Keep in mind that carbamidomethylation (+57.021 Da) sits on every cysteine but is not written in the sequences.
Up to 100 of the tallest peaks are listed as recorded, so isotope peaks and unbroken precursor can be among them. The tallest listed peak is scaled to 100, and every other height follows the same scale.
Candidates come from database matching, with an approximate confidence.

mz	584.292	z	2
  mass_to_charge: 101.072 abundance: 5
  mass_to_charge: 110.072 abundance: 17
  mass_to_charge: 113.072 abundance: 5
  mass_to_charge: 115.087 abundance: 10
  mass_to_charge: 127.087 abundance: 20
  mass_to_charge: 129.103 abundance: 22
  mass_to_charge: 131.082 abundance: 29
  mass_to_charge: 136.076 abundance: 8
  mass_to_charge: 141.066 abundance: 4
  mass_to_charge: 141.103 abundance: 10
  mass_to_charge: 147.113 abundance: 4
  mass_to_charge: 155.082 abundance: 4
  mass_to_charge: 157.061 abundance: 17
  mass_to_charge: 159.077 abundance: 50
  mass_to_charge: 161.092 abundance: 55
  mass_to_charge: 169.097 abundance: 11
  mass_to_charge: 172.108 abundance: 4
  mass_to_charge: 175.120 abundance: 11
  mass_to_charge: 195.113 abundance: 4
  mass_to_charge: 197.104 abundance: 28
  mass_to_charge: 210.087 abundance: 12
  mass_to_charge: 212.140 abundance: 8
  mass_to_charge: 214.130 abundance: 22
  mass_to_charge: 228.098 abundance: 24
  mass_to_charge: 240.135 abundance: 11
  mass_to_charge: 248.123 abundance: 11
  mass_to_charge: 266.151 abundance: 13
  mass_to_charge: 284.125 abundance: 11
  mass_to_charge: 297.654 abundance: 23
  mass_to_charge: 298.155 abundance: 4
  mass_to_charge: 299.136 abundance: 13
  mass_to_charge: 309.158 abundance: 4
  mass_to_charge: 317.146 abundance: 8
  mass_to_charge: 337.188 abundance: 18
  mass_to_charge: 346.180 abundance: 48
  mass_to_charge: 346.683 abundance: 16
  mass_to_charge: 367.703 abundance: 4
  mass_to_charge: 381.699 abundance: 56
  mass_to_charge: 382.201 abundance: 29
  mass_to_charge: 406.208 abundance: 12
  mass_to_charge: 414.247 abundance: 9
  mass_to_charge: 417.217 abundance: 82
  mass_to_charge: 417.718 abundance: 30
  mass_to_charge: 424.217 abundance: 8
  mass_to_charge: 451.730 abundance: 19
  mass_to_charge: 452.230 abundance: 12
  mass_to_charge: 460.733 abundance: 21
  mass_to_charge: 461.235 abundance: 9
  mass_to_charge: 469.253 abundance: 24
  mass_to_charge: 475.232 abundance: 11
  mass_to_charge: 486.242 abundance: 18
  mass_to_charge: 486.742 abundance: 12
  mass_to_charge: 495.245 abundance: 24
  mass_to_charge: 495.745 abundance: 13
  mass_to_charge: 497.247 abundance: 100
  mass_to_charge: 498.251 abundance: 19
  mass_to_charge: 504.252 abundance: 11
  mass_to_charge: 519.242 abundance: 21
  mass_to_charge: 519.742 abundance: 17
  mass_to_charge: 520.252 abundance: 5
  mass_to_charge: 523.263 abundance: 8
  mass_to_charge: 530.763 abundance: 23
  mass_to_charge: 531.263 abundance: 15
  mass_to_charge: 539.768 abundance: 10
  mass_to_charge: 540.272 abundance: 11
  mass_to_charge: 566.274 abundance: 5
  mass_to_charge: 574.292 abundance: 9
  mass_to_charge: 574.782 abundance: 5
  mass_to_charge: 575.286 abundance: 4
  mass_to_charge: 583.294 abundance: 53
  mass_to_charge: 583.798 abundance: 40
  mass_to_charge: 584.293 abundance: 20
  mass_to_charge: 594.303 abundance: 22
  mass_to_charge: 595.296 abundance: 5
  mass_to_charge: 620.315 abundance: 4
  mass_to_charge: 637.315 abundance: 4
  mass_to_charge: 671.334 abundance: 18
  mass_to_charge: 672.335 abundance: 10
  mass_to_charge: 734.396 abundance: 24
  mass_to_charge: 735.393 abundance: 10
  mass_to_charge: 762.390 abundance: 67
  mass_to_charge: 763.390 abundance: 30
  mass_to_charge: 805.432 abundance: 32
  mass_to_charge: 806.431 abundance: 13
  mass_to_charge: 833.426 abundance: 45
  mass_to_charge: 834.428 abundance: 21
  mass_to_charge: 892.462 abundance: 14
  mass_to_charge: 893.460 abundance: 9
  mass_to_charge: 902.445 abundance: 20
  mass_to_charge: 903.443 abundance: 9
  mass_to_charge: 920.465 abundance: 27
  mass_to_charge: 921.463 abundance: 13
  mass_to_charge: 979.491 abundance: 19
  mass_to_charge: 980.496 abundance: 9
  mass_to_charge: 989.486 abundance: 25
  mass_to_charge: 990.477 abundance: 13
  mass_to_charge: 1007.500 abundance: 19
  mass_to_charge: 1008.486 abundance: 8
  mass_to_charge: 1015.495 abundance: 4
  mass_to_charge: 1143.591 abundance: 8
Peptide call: GRPGEPPAASSAA
Match confidence: 99%
Also possible: -
Mods: none
Chemical formula: C48H78N16O18
Intensity explained: 76%
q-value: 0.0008
Protein's organism: Homo sapiens
Precursor neutral mass: 1166.569 Da
Peptide ends: one end was not made by the enzyme
Annotation: PG-CO internal at 127.087, AS-CO internal at 131.082, AS-H2O internal at 141.066, PA-CO internal at 141.103, PG internal at 155.082, AS internal at 159.077, y2 at 161.092, PA internal at 169.097, PP internal at 195.113, b2-NH3 at 197.104, b2 at 214.130, PAA internal at 240.135, y3 at 248.123, PPA internal at 266.151, PGE internal at 284.125, b6++ at 297.654, b6++ iso1 at 298.155, y4-H2O at 317.146, PPAA internal at 337.188, b7++ at 346.180, b7++ iso1 at 346.683, b8++ at 381.699, b8++ iso1 at 382.201, b9++ at 417.217, b9++ iso1 at 417.718, PPAAS internal at 424.217, b10-H2O++ at 451.730, b10-H2O++ iso1 at 452.230, b10++ at 460.733, b10++ iso1 at 461.235, a5 at 469.253, b11-H2O++ at 495.245, b11-H2O++ iso1 at 495.745, b5 at 497.247, b5 iso1 at 498.251, b11++ at 504.252, b12-H2O++ at 530.763, b12-H2O++ iso1 at 531.263, b12++ at 539.768, b12++ iso1 at 540.272, p++ at 584.293, b6 at 594.303, y8 at 671.334, y8 iso1 at 672.335, a8 at 734.396, a8 iso1 at 735.393, b8 at 762.390, b8 iso1 at 763.390, a9 at 805.432, a9 iso1 at 806.431, b9 at 833.426, b9 iso1 at 834.428, a10 at 892.462, a10 iso1 at 893.460, b10-H2O at 902.445, b10-H2O iso1 at 903.443, b10 at 920.465, b10 iso1 at 921.463, a11 at 979.491, a11 iso1 at 980.496, b11-H2O at 989.486, b11 at 1007.500

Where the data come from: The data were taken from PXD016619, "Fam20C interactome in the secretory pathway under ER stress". The sample under study is from Homo sapiens. Sample conditions: strain: HepG2; material: cells; genotype: FLAG-tagged Fam20C overexpression; extract: anti-FLAG immunoprecipitation, in-gel digest. The enzyme used for digestion was trypsin. MS/MS on Q Exactive, fragmentation by HCD.